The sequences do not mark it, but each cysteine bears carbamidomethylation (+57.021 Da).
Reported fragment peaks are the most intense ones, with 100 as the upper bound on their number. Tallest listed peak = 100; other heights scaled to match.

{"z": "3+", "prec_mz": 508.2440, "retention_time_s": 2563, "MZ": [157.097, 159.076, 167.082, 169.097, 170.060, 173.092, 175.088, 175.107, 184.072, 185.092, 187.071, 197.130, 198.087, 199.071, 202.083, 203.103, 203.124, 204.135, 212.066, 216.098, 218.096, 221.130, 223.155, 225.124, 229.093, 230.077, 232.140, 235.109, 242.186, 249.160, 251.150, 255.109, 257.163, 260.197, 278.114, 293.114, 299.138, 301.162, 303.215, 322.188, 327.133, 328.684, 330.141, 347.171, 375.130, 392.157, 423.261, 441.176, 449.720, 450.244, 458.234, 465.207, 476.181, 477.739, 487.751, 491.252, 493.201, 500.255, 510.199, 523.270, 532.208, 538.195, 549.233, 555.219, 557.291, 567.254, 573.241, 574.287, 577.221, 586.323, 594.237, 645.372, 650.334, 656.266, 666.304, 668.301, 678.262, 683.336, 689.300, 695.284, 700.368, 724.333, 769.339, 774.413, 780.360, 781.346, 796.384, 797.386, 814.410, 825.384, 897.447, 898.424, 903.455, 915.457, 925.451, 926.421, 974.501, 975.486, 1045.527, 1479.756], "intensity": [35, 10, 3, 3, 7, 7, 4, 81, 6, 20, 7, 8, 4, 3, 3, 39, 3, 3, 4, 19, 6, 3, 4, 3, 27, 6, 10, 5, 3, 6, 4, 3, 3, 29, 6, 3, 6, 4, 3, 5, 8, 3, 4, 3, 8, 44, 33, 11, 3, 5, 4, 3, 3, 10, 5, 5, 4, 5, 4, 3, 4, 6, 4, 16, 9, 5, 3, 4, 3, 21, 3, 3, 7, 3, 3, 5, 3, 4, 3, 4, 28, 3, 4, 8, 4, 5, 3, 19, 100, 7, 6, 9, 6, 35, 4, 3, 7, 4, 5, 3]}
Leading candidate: NDFTAAEEDQVRK
Chance of being right: 0.90
Calculated mass: 1521.7059 Da
Mass error: +2.8 ppm
Protein match: S-phase kinase-associated protein (733106, Q1HQ42)
Organism: Bombyx mori
Neutral mass: 1521.710 Da
Order not shown by the fragments: N1-D2, F3-T4, D9-V11, R12-K13
Annotated peaks:
m/z 774.413: y6
m/z 974.501: y8
m/z 903.455: y7
m/z 230.077: b2
m/z 487.751: y8++
m/z 1045.527: y9
m/z 532.208: b5-NH3
m/z 212.066: b2-H2O
m/z 549.233: b5
m/z 202.083: a2
m/z 645.372: y5
m/z 257.163: y4-NH3++
m/z 523.270: y9++
m/z 303.215: y2
Probably mixed in: TTNNYYLK (2+, m/z 508.76): b2 203.103, y2 260.197, y3 423.261, y4 586.323, y5 700.368, y6 814.410, y7 915.457

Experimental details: The sample is from Bombyx mori. The sample: material: whole animal; time: egg, freshly laid (white); stage: egg. The peptides come from proteins digested with trypsin. Instrument and fragmentation method: Orbitrap Exploris 480, HCD.